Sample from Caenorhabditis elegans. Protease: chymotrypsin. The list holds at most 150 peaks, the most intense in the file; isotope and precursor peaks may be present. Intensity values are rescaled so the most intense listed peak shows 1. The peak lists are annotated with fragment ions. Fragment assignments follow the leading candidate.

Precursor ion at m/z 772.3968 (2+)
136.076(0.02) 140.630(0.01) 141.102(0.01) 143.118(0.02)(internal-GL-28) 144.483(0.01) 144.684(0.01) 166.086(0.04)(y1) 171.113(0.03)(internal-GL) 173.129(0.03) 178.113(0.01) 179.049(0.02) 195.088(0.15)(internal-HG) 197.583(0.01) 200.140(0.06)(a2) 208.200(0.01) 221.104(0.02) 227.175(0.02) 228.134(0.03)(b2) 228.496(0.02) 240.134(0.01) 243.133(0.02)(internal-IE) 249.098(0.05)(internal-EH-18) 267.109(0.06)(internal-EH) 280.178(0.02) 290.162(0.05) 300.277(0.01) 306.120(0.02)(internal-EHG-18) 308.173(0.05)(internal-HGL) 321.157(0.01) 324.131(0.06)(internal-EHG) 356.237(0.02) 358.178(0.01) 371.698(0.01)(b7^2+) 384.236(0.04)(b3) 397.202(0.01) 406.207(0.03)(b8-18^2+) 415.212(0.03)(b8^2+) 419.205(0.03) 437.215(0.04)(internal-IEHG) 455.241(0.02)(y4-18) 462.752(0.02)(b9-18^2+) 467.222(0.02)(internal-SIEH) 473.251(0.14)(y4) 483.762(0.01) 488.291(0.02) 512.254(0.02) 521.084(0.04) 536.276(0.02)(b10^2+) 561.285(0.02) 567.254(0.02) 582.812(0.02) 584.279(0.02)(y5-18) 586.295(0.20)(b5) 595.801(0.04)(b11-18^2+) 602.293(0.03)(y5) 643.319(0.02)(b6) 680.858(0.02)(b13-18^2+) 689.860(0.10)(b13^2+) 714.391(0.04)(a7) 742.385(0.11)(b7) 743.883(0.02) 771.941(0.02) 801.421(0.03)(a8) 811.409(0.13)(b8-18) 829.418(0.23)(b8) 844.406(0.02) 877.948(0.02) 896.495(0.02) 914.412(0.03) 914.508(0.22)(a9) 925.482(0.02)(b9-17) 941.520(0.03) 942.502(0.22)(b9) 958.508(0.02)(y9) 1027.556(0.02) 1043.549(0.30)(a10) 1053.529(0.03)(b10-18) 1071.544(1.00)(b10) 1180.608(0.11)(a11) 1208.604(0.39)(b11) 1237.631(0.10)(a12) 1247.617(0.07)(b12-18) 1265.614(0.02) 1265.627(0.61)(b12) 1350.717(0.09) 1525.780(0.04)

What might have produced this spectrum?
NIRSDGVSIEHGLF (99%)

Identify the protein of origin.
Gut esterase 1 (ges-1, Q04457), residues 515 to 528.